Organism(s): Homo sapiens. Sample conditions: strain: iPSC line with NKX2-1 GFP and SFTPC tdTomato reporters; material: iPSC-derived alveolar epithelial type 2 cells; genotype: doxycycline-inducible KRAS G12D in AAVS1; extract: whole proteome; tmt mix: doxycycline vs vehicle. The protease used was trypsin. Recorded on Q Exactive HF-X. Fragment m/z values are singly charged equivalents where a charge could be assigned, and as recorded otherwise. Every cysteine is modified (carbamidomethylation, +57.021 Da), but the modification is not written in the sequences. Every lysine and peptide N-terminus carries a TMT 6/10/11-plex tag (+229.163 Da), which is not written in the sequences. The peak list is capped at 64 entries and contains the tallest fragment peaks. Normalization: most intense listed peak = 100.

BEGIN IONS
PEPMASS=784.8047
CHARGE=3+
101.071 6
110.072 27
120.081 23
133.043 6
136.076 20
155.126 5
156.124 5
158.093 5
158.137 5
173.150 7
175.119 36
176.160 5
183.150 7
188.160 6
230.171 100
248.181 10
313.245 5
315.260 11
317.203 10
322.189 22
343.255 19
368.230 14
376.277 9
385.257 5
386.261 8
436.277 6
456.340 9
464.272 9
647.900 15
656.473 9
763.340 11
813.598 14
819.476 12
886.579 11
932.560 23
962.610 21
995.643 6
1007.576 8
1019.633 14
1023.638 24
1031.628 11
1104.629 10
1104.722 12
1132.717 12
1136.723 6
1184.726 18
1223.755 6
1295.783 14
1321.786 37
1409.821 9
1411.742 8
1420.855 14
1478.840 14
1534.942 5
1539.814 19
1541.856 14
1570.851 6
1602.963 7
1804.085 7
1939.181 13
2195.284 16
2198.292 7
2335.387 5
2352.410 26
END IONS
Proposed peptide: IIKPCNHVLSLSFPIR
Probability: 99%
Modifications: only the fixed ones
Monoisotopic mass: 2351.3917 Da
Matched intensity: 50%
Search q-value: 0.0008
Observed mass: 2351.392 Da
Peak assignments:
imm H	110.072
imm F	120.081
imm C(cam)	133.043
y1-NH3	158.093
y1	175.119
tag ion	230.171
a1	315.260
b1	343.255
y3-NH3	368.230
y3	385.257
b2	456.340
b3	813.598
y7	819.476
y8	932.560
y9	1031.628
b6	1184.726
b7	1321.786
b8	1420.855
y13	1539.814
b10-H2O	1602.963
prec	2352.410